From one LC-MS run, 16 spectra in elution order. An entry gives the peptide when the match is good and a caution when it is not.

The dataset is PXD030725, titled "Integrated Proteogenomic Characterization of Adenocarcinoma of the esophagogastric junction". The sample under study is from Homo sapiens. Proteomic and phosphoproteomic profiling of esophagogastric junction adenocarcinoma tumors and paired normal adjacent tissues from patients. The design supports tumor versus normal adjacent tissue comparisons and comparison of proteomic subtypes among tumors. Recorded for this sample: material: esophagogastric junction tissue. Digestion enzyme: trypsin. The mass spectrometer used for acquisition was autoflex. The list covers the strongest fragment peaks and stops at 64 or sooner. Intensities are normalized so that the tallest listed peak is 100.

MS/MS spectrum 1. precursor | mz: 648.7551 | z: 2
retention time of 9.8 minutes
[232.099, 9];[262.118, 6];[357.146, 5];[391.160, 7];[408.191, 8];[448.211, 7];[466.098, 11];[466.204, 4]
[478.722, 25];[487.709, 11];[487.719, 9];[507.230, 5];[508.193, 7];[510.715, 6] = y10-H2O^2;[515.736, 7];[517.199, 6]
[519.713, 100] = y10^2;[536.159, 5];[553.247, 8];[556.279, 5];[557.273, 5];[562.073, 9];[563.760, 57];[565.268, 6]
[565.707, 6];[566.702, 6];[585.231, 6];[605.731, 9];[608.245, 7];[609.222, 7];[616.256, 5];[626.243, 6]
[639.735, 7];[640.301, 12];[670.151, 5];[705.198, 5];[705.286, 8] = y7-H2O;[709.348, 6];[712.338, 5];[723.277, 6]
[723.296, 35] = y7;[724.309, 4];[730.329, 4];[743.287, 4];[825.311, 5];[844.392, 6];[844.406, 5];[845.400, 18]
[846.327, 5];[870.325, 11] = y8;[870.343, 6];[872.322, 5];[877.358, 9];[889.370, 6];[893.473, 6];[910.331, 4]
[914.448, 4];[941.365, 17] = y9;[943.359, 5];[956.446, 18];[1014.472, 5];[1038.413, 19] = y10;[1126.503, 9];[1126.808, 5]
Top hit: EEPAM[Oxidation]SMDAN[Deamidated]GK (confidence 0.65)

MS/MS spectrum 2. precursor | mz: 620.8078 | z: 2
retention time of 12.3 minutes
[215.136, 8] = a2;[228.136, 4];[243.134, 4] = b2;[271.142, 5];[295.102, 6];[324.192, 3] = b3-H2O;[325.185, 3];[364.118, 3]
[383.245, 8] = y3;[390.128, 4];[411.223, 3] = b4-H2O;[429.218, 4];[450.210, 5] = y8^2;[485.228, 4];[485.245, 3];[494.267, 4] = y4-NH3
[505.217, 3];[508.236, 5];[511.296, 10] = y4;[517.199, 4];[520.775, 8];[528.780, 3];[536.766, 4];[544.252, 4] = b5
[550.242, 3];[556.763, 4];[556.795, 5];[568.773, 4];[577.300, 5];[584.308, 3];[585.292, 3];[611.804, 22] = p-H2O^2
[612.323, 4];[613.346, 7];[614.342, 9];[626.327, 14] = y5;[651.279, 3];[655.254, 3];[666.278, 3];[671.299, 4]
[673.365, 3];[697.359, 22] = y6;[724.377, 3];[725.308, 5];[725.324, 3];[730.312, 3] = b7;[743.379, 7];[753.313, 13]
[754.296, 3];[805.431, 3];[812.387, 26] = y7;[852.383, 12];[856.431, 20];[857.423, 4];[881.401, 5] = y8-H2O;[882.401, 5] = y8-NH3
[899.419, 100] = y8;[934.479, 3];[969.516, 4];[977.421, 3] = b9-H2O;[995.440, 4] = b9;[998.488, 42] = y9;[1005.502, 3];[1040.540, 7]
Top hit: ELVSDAN[Deamidated]QHVK (confidence 0.99)
Chemical formula: C52H85N15O20 | Intensity explained: 58% | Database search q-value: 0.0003 | Order not shown by the fragments: E1-L2, V10-K11

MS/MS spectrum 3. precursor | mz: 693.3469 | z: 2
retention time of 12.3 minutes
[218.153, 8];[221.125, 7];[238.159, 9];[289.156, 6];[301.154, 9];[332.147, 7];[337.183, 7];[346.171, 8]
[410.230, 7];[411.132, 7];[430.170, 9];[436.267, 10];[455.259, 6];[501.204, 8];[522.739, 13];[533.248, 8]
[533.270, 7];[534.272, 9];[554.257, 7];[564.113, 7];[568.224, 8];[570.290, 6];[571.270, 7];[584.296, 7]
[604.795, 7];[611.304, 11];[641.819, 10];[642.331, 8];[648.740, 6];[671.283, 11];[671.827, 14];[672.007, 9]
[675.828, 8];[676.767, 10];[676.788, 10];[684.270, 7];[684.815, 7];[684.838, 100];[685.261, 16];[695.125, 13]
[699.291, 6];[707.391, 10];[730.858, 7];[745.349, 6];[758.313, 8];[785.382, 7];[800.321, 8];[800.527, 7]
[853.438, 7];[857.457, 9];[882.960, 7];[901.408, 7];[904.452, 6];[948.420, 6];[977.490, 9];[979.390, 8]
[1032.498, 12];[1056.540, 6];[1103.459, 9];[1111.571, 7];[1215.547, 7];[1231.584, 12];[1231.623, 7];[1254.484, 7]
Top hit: unknown

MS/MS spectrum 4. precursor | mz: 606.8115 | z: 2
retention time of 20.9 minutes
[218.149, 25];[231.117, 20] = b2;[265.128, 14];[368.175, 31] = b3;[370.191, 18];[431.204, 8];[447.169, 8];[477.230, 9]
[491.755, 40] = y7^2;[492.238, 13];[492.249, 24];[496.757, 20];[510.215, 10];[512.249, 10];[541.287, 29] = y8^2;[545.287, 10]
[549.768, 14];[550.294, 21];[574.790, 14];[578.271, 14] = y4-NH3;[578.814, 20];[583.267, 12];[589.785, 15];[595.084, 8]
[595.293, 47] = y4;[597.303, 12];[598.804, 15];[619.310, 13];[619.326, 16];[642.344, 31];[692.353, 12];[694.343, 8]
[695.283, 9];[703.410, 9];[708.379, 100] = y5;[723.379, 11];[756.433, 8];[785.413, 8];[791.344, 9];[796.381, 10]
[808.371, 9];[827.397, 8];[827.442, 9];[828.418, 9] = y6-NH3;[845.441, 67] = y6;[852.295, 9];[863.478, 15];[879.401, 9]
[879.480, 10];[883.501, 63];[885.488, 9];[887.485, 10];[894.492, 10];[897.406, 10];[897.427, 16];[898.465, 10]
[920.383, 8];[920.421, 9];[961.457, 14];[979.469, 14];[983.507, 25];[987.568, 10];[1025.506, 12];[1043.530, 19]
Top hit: MVHHLWAYR (confidence 0.99)
Chemical formula: C57H81N17O11S | Intensity explained: 32% | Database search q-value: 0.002 | Order not shown by the fragments: W6-R9

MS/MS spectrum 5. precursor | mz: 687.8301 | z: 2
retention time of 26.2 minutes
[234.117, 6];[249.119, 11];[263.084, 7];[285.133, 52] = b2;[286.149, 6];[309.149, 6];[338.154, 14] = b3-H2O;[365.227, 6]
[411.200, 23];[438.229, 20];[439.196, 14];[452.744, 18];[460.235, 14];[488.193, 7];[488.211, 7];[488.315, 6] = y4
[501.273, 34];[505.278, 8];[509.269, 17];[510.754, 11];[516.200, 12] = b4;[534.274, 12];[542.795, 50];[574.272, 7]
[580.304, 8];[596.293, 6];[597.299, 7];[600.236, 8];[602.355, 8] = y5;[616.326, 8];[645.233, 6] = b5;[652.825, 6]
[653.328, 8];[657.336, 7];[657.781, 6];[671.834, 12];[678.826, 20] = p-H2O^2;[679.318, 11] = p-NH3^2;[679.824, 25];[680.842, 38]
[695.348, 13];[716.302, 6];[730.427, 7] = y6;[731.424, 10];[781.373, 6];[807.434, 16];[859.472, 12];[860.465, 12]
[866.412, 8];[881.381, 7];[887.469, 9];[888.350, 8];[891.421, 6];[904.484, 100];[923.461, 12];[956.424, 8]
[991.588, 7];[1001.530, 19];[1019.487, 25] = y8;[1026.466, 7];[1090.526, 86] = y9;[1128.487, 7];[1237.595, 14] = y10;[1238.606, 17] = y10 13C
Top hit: HFAC[Carbamidomethyl]EQNLLSR (confidence 0.99)
Chemical formula: C58H91N19O18S | Intensity explained: 28% | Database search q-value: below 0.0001 | Order not shown by the fragments: L8-R11

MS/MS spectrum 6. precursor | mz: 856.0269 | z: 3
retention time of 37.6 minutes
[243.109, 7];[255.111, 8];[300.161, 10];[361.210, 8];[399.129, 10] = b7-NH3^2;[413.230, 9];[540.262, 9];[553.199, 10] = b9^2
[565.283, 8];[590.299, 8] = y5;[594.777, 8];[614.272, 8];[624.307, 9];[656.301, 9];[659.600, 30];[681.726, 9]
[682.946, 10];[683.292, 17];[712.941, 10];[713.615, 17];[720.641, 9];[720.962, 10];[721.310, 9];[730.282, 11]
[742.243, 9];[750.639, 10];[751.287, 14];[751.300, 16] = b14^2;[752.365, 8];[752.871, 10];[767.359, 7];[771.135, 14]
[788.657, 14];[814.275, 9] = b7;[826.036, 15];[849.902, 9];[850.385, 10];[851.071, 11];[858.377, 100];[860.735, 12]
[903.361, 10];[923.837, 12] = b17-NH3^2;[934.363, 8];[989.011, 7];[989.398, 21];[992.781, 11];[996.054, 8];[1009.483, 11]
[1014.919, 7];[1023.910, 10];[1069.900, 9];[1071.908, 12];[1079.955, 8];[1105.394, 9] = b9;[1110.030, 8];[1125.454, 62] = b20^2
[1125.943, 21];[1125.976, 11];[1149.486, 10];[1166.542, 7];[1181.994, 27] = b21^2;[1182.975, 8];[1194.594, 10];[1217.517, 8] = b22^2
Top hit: SHAC[Carbamidomethyl]ENDQYGKPGGC[Carbamidomethyl]SDIC[Carbamidomethyl]LLAN (confidence 0.90)
Chemical formula: C103H160N32O39S3 | Intensity explained: 20% | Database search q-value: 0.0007 | Order not shown by the fragments: S1-D7, Q8-Y9, G10-G14, C15-I18, C19-L20

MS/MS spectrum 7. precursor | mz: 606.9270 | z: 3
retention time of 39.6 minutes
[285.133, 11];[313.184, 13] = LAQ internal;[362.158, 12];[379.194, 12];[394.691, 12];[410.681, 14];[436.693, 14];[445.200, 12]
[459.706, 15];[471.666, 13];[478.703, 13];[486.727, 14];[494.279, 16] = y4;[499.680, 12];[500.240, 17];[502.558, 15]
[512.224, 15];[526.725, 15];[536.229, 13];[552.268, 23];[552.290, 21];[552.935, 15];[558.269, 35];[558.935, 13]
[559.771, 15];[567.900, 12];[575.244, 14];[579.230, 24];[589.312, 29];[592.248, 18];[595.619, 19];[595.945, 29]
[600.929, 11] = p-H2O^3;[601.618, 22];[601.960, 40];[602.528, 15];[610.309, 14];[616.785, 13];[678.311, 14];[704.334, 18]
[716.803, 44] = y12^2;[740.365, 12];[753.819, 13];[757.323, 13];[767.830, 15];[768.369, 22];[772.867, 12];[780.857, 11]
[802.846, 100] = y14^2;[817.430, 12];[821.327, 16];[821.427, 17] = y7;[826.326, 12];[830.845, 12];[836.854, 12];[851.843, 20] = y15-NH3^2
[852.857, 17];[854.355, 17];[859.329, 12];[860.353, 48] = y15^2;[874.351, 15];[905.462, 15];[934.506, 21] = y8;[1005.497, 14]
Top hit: VDATEESDLAQQYGVR plus a calcium ion in place of two protons (+37.947 Da), site not determined (confidence 0.30)

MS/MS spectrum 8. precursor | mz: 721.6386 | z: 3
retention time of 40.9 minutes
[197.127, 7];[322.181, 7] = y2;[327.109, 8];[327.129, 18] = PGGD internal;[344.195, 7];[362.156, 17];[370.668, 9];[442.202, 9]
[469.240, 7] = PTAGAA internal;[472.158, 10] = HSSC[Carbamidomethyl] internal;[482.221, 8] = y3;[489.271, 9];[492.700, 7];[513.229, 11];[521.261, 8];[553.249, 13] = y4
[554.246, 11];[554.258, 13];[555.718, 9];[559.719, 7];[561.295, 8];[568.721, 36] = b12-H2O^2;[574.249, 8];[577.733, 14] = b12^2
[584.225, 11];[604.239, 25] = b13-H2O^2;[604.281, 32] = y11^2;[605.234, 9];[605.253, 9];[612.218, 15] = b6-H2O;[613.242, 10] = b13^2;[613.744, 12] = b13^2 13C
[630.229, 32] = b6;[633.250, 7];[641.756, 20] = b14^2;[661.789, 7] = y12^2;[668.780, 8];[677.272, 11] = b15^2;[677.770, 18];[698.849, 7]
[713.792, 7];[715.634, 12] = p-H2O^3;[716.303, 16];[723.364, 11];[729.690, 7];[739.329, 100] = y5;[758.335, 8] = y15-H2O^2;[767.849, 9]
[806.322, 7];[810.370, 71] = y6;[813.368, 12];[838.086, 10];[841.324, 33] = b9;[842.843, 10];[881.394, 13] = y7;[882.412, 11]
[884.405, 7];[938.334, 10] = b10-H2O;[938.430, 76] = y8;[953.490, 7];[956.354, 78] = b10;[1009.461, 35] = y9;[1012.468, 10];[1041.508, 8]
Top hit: AHSSC[Carbamidomethyl]SPGGDPTAGAAWAC[Carbamidomethyl]FR (confidence 0.99)
Chemical formula: C90H131N29O30S2 | Intensity explained: 67% | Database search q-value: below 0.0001 | Order not shown by the fragments: A1-S6, P7-G9, P11-T12, F20-R21

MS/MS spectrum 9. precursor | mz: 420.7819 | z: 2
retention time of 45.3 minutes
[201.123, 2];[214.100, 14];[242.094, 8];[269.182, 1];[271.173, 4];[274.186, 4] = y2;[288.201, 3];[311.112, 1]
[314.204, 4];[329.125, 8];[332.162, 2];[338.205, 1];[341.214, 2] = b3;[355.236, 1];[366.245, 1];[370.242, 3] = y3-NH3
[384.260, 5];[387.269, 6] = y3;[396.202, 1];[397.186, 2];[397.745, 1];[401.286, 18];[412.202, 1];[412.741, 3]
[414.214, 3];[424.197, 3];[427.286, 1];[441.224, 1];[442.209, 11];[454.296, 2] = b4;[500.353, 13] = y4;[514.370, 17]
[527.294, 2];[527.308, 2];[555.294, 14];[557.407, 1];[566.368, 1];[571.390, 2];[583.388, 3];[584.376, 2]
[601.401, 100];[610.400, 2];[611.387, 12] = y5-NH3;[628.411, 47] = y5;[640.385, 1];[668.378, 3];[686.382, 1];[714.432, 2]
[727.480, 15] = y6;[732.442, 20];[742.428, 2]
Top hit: LVQLLVR (confidence 0.90)
Chemical formula: C39H73N11O9 | Intensity explained: 27% | Order not shown by the fragments: V6-R7

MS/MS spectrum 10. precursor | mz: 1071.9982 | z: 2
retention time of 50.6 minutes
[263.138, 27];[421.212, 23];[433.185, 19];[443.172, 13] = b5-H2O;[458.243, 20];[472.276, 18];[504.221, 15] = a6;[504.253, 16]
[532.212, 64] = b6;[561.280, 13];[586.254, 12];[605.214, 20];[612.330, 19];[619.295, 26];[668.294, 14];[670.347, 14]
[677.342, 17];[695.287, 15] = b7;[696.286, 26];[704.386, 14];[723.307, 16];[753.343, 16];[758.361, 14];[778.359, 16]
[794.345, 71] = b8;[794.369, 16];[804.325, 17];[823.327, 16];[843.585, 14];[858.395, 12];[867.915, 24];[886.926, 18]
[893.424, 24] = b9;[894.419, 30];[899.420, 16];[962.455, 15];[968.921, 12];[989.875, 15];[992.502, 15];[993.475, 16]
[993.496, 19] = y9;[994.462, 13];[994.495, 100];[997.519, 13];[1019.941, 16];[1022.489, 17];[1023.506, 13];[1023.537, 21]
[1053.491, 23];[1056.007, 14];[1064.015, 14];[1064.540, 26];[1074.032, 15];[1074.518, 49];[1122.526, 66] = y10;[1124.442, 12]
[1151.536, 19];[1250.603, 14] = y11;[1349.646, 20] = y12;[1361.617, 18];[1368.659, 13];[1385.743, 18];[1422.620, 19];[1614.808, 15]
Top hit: GSC[Carbamidomethyl]GVAYVVQEPGDYEVSVK (confidence 0.50)

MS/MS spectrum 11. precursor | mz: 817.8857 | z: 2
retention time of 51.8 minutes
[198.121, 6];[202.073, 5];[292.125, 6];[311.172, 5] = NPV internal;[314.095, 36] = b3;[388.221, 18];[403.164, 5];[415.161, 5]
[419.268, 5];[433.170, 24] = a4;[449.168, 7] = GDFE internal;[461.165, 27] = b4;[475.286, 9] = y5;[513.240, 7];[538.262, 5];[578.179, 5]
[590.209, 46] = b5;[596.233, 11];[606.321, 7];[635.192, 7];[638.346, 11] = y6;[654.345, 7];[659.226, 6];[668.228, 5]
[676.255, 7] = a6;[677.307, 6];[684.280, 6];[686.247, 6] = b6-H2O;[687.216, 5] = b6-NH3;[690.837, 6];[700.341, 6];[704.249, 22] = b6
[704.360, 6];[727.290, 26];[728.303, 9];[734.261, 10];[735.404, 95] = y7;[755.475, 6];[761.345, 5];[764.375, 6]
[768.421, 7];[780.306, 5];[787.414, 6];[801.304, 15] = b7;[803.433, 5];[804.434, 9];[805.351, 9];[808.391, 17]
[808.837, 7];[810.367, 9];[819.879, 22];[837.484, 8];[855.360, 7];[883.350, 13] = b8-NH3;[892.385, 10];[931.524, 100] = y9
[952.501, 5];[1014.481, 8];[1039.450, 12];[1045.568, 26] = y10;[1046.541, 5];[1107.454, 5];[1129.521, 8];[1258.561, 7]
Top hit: [Delta:H(2)C(2)]-DGDFENPVPYTGAVK (confidence 0.90)
Intensity explained: 55% | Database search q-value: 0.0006 | Order not shown by the fragments: D1-D3, T11-K15

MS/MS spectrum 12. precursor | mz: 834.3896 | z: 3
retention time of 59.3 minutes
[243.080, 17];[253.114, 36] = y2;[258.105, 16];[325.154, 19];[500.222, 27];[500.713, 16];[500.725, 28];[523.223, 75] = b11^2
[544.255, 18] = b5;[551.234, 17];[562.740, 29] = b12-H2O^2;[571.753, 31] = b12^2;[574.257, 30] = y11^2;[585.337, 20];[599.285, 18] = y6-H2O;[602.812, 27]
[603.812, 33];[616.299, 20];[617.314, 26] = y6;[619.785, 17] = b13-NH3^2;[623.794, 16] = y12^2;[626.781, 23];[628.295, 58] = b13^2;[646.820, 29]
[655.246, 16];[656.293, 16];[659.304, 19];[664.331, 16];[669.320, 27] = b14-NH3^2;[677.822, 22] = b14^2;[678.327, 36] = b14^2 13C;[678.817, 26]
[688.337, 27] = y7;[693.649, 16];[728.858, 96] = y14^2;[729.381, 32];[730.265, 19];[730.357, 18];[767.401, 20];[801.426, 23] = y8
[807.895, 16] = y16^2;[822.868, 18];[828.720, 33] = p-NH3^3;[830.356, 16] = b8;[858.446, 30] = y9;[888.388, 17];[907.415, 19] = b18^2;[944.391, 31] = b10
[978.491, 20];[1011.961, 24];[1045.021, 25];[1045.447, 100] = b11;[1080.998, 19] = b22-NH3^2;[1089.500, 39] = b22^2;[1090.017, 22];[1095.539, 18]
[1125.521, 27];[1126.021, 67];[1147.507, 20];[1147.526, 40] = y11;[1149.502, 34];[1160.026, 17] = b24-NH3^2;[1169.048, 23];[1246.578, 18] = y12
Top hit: RGGIC[Carbamidomethyl]NGDGGTPLVC[Carbamidomethyl]EGLAHGVASF (confidence 0.99)
Chemical formula: C104H165N33O35S2 | Intensity explained: 55% | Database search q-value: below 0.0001 | Order not shown by the fragments: R1-C5, N6-D8, C15-E16, H20-V22, S24-F25

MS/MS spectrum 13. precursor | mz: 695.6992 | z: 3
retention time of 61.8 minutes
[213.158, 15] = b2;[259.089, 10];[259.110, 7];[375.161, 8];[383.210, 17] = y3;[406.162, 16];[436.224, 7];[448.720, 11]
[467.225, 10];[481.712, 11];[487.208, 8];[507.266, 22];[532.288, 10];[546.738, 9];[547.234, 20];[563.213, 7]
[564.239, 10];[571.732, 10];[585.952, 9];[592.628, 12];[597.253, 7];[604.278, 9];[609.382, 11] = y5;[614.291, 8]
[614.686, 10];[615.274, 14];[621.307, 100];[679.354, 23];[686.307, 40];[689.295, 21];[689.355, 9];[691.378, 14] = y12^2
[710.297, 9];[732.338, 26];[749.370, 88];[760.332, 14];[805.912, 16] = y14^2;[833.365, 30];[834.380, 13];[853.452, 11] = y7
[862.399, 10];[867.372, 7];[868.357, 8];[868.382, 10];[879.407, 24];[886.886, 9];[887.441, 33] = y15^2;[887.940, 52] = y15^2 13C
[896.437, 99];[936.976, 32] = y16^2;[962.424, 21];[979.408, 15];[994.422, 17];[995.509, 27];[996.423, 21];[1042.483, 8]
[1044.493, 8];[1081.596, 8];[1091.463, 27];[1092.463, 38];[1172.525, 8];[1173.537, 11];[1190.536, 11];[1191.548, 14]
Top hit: VLVYNN[Deamidated]TSIVQDEILAHR (confidence 0.50); VLVYN[Deamidated]NTSIVQDEILAHR (confidence 0.35)

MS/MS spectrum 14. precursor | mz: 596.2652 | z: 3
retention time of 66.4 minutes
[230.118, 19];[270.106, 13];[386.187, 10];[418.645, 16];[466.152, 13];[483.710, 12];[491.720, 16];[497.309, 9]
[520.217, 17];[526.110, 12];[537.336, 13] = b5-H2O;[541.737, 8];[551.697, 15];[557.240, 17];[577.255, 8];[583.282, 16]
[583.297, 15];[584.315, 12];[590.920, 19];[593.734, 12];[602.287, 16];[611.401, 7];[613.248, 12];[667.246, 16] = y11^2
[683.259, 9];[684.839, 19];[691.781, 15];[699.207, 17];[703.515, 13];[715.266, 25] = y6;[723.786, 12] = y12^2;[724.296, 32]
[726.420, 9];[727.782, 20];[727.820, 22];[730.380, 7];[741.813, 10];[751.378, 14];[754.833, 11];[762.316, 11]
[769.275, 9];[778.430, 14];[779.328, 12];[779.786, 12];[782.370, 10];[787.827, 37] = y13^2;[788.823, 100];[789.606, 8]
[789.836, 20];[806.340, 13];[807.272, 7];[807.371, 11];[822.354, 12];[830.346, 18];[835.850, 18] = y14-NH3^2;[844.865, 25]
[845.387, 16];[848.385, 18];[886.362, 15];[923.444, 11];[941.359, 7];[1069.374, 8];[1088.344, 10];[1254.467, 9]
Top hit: VLQLTSWDEDAWASK with a calcium ion in place of two protons (+37.947 Da) (unlocalised) (confidence 0.40)

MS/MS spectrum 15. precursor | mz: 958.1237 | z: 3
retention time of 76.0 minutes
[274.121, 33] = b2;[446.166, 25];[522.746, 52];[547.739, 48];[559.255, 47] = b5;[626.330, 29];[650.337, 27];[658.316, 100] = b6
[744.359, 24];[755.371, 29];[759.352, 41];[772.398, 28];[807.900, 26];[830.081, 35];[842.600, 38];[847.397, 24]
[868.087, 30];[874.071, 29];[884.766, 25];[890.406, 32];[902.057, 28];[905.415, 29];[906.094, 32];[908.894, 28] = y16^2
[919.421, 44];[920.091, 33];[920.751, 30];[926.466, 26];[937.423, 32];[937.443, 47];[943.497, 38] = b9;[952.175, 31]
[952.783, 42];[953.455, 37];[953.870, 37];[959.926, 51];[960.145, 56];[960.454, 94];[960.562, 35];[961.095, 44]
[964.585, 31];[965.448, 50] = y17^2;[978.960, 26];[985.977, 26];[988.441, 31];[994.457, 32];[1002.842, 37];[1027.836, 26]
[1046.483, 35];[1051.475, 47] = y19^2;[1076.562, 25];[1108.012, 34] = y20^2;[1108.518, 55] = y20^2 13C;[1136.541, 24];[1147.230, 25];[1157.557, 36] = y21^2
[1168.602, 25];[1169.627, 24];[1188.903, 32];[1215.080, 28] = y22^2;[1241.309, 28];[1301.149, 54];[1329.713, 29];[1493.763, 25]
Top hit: LC[Carbamidomethyl]IGDVITAIDGENTSNMTHLEAQNR (confidence 0.90)
Chemical formula: C117H194N36O44S2 | Intensity explained: 22% | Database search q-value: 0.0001 | Order not shown by the fragments: L1-C2, I3-G4, T8-A9, D11-R26

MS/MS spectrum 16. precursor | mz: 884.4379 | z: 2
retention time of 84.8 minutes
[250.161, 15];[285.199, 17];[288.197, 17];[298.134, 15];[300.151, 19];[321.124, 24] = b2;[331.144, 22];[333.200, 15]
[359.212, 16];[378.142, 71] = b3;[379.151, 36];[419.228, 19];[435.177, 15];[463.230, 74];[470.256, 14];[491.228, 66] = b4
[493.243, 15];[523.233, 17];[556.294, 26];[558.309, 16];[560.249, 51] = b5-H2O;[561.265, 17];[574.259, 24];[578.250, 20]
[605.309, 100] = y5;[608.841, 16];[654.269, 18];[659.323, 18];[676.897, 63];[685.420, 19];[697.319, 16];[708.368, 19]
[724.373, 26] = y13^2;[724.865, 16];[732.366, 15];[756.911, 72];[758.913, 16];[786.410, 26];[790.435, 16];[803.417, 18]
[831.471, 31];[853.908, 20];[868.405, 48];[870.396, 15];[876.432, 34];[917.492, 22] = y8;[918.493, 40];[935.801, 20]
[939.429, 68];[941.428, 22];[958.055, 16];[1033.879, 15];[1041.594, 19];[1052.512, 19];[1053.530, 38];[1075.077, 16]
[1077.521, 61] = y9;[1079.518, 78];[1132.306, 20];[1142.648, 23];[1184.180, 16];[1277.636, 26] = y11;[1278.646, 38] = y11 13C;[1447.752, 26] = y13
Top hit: [Delta:H(2)C(2)]-MYGISLC[Carbamidomethyl]QAILDETK (confidence 0.40)